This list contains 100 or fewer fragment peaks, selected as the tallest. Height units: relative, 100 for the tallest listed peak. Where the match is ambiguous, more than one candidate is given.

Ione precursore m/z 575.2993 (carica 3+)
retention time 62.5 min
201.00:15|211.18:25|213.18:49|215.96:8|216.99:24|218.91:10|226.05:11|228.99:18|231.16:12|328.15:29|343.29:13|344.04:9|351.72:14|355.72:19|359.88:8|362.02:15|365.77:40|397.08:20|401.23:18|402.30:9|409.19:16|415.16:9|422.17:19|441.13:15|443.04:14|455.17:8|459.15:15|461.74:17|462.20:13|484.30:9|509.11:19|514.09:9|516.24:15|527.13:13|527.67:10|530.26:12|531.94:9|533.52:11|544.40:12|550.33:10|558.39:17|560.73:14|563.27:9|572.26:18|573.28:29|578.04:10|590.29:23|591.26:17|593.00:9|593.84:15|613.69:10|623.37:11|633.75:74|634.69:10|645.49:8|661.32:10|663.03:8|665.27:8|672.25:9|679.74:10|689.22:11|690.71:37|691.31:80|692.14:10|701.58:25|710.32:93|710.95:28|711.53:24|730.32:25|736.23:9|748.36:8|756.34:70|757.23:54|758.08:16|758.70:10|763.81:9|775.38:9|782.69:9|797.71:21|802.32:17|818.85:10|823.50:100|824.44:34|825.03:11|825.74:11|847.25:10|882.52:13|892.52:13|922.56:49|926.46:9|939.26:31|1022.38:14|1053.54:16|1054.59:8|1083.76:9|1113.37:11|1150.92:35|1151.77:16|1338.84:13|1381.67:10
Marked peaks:
401.23: y3
516.24: y4
573.28: y5
710.32: y6
355.72: y6++
823.50: y7
922.56: y8
461.74: y8++
1053.54: y9
633.75: y11++
691.31: y12++
756.34: y13++
213.18: b2
459.15: b4
802.32: b7
775.38: b14++
824.44: y7 13C
1054.59: y9 13C
Likeliest peptide: VLMDDPMVLHGDIIR
Confidence: very strong
Competing matches: none in contention
Modifications: none; Molecular formula: C75H126N20O22S2; Calculated monoisotopic mass: 1722.8797 Da; Intensity explained: 37%; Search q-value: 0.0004; Order not fixed by the main ion series: V1-L2, D5-P6

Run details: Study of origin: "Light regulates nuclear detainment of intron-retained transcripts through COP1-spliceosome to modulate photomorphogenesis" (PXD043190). Species of origin: Arabidopsis thaliana. Conditions of this sample: genotype: DCS6 overexpression (YFP tag); treatment: immunoprecipitation bait DCS6 (YFP tag). Digest: trypsin. Peptides were fragmented with HCD and the spectra were recorded on Orbitrap Fusion. Expect fragment mass errors of up to 0.5 m/z.